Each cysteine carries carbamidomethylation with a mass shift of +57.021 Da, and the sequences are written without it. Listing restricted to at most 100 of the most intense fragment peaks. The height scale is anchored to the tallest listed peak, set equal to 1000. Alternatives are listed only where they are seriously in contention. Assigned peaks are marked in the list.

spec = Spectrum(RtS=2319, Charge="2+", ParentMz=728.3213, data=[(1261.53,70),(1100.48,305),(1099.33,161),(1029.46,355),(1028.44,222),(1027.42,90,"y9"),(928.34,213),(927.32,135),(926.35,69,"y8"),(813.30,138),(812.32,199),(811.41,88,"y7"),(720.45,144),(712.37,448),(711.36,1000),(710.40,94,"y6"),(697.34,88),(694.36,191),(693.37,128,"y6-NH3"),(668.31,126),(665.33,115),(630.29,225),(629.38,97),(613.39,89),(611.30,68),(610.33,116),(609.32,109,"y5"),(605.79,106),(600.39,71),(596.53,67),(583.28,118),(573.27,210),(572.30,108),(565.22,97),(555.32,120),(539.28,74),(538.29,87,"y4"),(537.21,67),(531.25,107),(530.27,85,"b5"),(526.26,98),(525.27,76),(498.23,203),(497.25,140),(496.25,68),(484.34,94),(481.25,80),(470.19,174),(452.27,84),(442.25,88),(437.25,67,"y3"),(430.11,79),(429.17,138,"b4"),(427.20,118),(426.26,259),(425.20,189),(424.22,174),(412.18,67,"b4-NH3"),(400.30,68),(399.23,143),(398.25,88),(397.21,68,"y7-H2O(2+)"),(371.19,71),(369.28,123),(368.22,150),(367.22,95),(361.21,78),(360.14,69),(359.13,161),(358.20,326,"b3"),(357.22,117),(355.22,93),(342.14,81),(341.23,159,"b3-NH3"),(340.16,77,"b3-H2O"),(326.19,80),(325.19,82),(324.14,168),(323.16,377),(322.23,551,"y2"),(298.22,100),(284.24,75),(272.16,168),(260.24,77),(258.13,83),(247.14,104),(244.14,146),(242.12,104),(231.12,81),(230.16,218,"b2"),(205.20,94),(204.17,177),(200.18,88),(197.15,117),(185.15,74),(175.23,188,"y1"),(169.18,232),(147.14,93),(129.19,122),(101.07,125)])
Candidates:
1. NDQATDTTATDFR (90%)
PTMs: none
Molecular formula: C58H90N18O26
Calculated monoisotopic mass: 1454.6274 Da
Error: +0.5 ppm
Bonds covered: 11 of 12
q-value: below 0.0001
Protein: Uncharacterized protein (SPN3US_0032, G5DEC5)
Residues: 295-307
Protein's organism: Salmonella phage
Residues whose order the peaks leave open: N1-D2

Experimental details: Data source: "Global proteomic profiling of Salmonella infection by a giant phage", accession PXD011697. Organism(s): Salmonella phage SPN3US. Recorded for this sample: material: cells; medium: M9CA medium with glucose. Protein digestion was performed with trypsin. Instrument for these spectra: Orbitrap Fusion Lumos. Fragments were measured at unit resolution, so match them within 0.5 m/z.